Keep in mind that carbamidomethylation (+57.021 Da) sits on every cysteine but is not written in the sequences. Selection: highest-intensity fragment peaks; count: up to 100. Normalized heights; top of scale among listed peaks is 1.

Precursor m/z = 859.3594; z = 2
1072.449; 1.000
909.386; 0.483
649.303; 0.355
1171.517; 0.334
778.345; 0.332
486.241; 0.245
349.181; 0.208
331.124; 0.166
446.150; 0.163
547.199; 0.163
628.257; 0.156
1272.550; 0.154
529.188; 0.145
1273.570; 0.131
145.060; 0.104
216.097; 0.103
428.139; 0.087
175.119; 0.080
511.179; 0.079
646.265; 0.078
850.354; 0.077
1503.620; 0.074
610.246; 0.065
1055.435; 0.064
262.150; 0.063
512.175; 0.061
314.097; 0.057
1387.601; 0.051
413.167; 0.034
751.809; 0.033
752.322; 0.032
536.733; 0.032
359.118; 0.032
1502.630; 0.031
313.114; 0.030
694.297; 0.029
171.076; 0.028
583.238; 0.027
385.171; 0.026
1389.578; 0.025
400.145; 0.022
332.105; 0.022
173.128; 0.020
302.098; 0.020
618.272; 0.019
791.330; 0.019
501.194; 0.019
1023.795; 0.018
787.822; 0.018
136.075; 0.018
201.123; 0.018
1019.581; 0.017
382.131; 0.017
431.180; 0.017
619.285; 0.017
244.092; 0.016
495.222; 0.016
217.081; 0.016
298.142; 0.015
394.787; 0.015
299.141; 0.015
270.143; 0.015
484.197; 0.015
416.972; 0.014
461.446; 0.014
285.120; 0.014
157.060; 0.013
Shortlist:
* SGADDTVYMEYHSSR | 99%
Modified residues: none; Calculated monoisotopic mass: 1716.7050 Da; Mass error: -0.4 ppm; Intensity explained: 84%; Backbone bonds with an ion: 13 of 14; From protein: General transcription and DNA repair factor IIH helicase/translocase subunit XPB (ERCC3, P19447); Protein's organism: Homo sapiens; Neutral mass: 1716.704 Da
Annotation: 136.08 Y immonium, 145.06 b2, 173.13 internal TV-CO, 175.12 y1, 201.12 internal TV, 216.10 b3, 217.08 internal DT, 244.09 internal GAD, 262.15 y2, 302.10 internal ADD, 313.11 b4-H2O, 314.10 internal DDT-H2O, 331.12 b4, 332.11 internal DDT, 349.18 y3, 359.12 internal GADD, 428.14 b5-H2O, 446.15 b5, 486.24 y4, 495.22 internal TVYM, 529.19 b6-H2O, 536.73 y8²⁺, 547.20 b6, 618.27 a7, 628.26 b7-H2O, 646.27 b7, 649.30 y5, 694.30 y11²⁺, 751.81 y12²⁺, 778.35 y6, 850.35 prec-H2O²⁺, 909.39 y7, 1072.45 y8, 1171.52 y9, 1272.55 y10, 1387.60 y11, 1502.63 y12

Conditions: Sample source (organism): Homo sapiens. Recorded for this sample: strain: K562; treatment: none (nuclear proteome); extract: nuclear extract, FASP digest; method: label-free, SAX fractionation; fraction: SAX pH 5. Dissociation method: HCD.